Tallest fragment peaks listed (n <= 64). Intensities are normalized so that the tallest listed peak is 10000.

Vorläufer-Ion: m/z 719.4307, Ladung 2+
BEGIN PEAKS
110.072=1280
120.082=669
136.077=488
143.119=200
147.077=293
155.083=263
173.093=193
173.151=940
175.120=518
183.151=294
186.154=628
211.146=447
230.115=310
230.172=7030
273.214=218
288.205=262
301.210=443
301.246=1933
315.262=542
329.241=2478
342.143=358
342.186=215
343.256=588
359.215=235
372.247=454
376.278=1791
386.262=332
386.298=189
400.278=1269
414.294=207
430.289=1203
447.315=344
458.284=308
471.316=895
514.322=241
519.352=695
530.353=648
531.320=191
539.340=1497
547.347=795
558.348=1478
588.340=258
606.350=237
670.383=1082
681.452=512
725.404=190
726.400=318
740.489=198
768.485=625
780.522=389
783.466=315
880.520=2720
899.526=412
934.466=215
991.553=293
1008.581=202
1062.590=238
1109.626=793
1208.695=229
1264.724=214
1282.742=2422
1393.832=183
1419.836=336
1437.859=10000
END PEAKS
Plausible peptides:
  [TMT6plex]-VTQPLMYK[TMT6plex] (confidence 0.99)
Mods: a TMT 6/10/11-plex tag on the N-terminus and a TMT 6/10/11-plex tag on K8; Elemental formula: C61[13C]8H114N12[15N]2O16S; Precursor error: +0.1 ppm; Bond coverage: 7 of 7; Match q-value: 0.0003; Protein's organism: Cupriavidus necator; Observed mass: 1436.847 Da
Fragment matches:
* 376.278 = y1
* 539.340 = y2
* 670.383 = y3
* 783.466 = y4
* 880.520 = y5
* 1008.581 = y6
* 1109.626 = y7
* 329.241 = b1
* 430.289 = b2
* 558.348 = b3
* 768.485 = b5
* 899.526 = b6
* 1062.590 = b7
* 991.553 = y6-NH3
* 301.246 = a1
* 530.353 = a3
* 740.489 = a5
* 1437.859 = parent
* 342.186 = internal-PLM
* 136.077 = imm. Y
* 230.172 = whole tag

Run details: Species of origin: Cupriavidus necator H16. Recorded for this sample: strain: H16; material: cells. The digestion used trypsin. Run on Q Exactive. Charge deconvolution was applied to those fragments whose charge was readable.